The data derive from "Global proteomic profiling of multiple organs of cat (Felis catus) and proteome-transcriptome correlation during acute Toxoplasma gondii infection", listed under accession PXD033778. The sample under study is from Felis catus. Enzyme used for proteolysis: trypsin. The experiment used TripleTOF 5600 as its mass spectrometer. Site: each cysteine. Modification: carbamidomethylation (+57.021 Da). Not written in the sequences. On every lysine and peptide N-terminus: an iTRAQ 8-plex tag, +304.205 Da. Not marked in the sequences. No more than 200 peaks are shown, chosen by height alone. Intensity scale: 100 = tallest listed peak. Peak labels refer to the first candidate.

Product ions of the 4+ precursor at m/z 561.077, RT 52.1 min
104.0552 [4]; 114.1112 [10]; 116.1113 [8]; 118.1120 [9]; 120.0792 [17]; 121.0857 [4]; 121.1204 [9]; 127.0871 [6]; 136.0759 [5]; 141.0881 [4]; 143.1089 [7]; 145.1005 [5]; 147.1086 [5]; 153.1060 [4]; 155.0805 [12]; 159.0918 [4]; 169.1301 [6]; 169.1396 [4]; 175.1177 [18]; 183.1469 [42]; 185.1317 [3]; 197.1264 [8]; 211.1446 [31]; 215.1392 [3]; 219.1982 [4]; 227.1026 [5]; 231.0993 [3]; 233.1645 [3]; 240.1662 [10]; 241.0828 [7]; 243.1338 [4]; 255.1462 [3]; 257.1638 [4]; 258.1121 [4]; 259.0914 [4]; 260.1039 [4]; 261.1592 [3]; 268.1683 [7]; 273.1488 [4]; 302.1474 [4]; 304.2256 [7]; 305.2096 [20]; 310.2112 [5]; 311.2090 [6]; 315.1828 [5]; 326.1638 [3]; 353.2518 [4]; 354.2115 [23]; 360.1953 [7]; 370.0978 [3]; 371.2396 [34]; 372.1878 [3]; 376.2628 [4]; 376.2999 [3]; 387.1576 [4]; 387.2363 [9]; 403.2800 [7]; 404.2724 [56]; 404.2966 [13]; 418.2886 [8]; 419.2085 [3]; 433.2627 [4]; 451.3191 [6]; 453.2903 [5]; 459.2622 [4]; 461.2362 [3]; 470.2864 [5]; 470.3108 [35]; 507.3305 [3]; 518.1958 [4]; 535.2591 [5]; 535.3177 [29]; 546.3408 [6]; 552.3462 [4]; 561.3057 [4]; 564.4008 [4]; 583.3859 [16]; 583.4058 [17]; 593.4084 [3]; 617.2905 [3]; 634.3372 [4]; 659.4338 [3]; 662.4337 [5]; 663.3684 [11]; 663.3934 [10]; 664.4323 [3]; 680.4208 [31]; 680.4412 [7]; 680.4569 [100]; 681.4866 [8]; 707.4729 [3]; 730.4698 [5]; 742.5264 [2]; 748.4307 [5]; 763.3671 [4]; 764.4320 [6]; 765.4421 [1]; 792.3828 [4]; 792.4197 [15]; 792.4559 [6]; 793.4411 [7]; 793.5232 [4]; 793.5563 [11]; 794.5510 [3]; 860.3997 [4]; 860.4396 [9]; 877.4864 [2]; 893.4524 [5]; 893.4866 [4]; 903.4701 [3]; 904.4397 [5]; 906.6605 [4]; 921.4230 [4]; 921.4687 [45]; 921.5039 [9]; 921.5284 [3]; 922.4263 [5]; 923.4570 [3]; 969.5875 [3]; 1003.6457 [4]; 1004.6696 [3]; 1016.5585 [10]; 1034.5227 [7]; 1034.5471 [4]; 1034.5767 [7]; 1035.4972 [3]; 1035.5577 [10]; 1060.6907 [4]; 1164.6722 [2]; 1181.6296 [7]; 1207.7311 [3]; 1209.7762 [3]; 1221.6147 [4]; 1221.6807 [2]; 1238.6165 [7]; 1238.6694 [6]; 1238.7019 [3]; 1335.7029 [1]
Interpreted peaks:
404.2724 b1
921.4687 b5
470.3108 y4
371.2396 y3
535.3177 b2
354.2115 y3-17
305.2096 intact tag
175.1177 y1
583.3859 y5
792.4197 b4
663.3684 b3
114.1112 reporter ion
1016.5585 b6-18
121.1204 reporter ion
118.1120 reporter ion
116.1113 reporter ion
680.4412 y6
1238.6165 b8
1181.6296 b7
453.2903 y4-17
904.4397 b5-17
310.2112 internal-PIV
1003.6457 y9
1060.6907 y10
257.1638 y2-17
1034.5471 b6
302.1474 internal-FGP
1221.6147 b8-17
104.0552 imm(M)
793.5232 y7
507.3305 a2
1207.7311 y11
1335.7029 b9
Assignment: VMQEEIFGPILPIVPVR (99%)
Modifications: only the fixed ones
Molecular formula: C98[13C]7H173N24[15N]O26S
Explained intensity: 37%
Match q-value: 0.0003
Protein match: Aldehyde dehydrogenase (ALDH3A2, A0ABI7XY13)
Residues: 327-343
Neutral mass: 2240.279 Da
Residues whose order the peaks leave open: P15-V16